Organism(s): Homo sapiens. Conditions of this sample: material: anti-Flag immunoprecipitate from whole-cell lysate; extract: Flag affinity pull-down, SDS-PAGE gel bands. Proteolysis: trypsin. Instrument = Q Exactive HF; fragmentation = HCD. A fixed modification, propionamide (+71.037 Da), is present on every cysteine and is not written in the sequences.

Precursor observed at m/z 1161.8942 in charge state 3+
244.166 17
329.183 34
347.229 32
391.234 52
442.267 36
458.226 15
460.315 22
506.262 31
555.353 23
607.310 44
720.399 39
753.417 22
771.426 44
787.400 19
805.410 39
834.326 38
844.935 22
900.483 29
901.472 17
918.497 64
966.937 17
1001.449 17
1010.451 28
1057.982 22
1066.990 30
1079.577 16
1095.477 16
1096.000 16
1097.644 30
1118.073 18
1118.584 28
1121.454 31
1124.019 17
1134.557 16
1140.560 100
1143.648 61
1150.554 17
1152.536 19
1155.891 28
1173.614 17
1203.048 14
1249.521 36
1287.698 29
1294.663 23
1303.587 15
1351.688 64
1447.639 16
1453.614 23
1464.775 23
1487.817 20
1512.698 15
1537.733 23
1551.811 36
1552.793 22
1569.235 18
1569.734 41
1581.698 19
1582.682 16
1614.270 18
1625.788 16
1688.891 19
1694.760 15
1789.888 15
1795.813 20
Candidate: KEAESCDCLQGFQLTHSLGGGTGSGM[+15.9949]GTLLISK (75%) / KEAESCDCLQGFQLTHSLGGGTGSGM[+15.9949]GTLLLSK (25%)
These differ only by I and L, which have the same mass.
Annotated peaks, taking the likeliest candidate: b3 at 329.183; y3 at 347.229; b4 at 458.226; y4 at 460.315; b7 at 834.326; y18++ at 844.935; y9-NH3 at 918.497; b16++ at 966.937; b17-H2O++ at 1001.449; b17++ at 1010.451; b18-H2O++ at 1057.982; b18++ at 1066.990; y11 at 1079.577; y23++ at 1118.073; y23++ isotope at 1118.584; b9 at 1121.454; b20++ at 1124.019; parent-CH4SO+++ at 1140.560; b21++ at 1152.536; parent-H2O+++ at 1155.891; y24-NH3++ at 1173.614; b22++ at 1203.048; b10 at 1249.521; y15-CH4SO at 1287.698; y14 at 1294.663; b25++ at 1303.587; y15 at 1351.688; b28-NH3++ at 1447.639; b12 at 1453.614; y16 at 1464.775; y17-CH4SO at 1487.817; b29++ at 1512.698; y17 at 1551.811; b30++ at 1569.235; y30-NH3++ at 1569.734; b13 at 1581.698; b31++ at 1625.788; y18 at 1688.891; b14 at 1694.760; y19 at 1789.888; b15 at 1795.813